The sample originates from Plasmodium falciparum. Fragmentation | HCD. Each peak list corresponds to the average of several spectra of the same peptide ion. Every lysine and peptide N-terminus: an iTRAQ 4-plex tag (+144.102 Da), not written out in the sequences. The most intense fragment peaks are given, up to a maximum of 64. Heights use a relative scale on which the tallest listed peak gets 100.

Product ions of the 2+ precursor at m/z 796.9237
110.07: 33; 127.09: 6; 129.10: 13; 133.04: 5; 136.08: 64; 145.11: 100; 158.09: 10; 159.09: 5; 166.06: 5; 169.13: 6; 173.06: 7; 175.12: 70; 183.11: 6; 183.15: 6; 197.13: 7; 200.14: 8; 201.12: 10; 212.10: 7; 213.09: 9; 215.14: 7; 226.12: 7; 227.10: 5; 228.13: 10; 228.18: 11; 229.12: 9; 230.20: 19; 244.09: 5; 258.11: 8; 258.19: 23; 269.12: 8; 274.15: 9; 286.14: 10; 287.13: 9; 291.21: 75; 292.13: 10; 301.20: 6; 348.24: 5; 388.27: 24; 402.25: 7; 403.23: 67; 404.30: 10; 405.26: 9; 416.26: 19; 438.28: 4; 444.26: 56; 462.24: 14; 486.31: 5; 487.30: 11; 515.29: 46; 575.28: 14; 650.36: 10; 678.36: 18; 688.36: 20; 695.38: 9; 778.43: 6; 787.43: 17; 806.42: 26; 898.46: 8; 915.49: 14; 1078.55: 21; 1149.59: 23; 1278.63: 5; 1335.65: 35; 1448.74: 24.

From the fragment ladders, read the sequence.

The neutral mass calculated from the precursor m/z 796.9237 and charge 2+ is 1591.833 Da.

Start at 19.018 (water plus a proton) and follow the y series from the C-terminus:
y1 175.12: +156.10 = R
y3 403.23: +228.11 = maybe D + L/I, or E + V, or M + P; order not shown
y5 575.28: +172.05 = maybe D + G; order not shown
y6 688.36: +113.08 = L/I
y7 787.43: +99.07 = V
y8 915.49: +128.06 = Q
y9 1078.55: +163.06 = Y
y10 1149.59: +71.04 = A
y11 1278.63: +129.04 = E
y12 1335.65: +57.02 = G
Whole peptide (MH+) minus the last y ion: 257.19 = L/I with the terminal +144.10

Starting from a proton (1.007), the b series reads from the N-terminus:
b1 258.19: +257.18 = L/I with the terminal +144.10
b(n) 444.26: +186.07 = maybe W, or A + D, or E + G; order not shown
b(n) 515.29: +71.03 = A
b(n) 678.36: +163.07 = Y
b(n) 806.42: +128.06 = Q

Partial sequence: LGEAYQVL(172.05 Da)(228.11 Da)R. Any L could be I.

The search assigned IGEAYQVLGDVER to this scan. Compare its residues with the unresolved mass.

172.05 Da is GD, whose residues add up to 172.048.
228.11 Da is VE, whose residues add up to 228.111.
Whole peptide: calculated 1591.833 Da, measured 1591.833.

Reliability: almost certain
Annotated peaks:
136.08,imm(Y)
145.11,intact tag
158.09,y_1-NH3
173.06,int(GD)
175.12,y_1
200.14,int(QV-CO)
201.12,int(VE-CO)
228.13,int(QV)
229.12,int(VE)
230.20,a_1
258.11,int(GEA)
258.19,b_1
286.14,int(LGD)
287.13,y_2-NH3
292.13,int(YQ)
403.23,y_3
416.26,a_3
444.26,b_3
462.24,int(AYQV)
487.30,a_4
515.29,b_4
575.28,y_5
650.36,a_5
678.36,b_5
688.36,y_6
778.43,a_6
787.43,y_7
806.42,b_6
898.46,y_8-NH3
915.49,y_8
1078.55,y_9
1149.59,y_10
1278.63,y_11
1335.65,y_12